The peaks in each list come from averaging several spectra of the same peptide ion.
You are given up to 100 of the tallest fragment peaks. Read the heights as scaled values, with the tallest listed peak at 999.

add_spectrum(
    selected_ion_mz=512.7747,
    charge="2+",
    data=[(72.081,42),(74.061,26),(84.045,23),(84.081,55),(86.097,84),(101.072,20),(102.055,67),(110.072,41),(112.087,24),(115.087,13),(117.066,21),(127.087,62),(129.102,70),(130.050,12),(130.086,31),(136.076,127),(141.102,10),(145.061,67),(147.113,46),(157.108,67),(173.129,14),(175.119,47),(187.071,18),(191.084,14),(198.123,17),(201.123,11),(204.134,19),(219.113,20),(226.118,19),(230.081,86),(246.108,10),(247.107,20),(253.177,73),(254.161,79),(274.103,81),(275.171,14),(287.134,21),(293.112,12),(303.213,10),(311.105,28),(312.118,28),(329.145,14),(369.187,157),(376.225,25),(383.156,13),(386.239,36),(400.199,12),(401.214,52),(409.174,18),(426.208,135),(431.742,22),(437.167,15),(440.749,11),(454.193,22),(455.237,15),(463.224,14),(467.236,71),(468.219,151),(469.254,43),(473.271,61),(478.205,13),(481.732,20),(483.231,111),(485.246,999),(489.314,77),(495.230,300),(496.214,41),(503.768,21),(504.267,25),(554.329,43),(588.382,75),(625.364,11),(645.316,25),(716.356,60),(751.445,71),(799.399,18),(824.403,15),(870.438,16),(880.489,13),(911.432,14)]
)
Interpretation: SGEYVSRVK, probability 0.99
Mods: none
Chemical formula: C44H73N13O15
Share of listed intensity explained: 25%
Cleavages seen: 6 of 8
Source protein: Elongation factor P (efp, P0A6N4)
Organism: Escherichia coli
Peak identities: imm V at 72.081 | imm E-H2O at 84.045 | imm K-NH3 at 84.081 | imm E at 102.055 | imm R-NH3 at 112.087 | a2 at 117.066 | y1-H2O at 129.102 | y1-NH3 at 130.086 | imm Y at 136.076 | b2 at 145.061 | y1 at 147.113 | a3 at 246.108 | b3 at 274.103 | y6^2 at 376.225 | a4 at 409.174 | y7-H2O^2 at 431.742 | b4 at 437.167 | y7^2 at 440.749 | y8^2 at 469.254 | y4 at 489.314 | parent-H2O^2 at 503.768 | parent-H2O^2 iso1 at 504.267 | y5 at 588.382 | y6 at 751.445 | y7 at 880.489

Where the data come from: Origin (species): Escherichia coli. For these spectra the fragmentation method was HCD.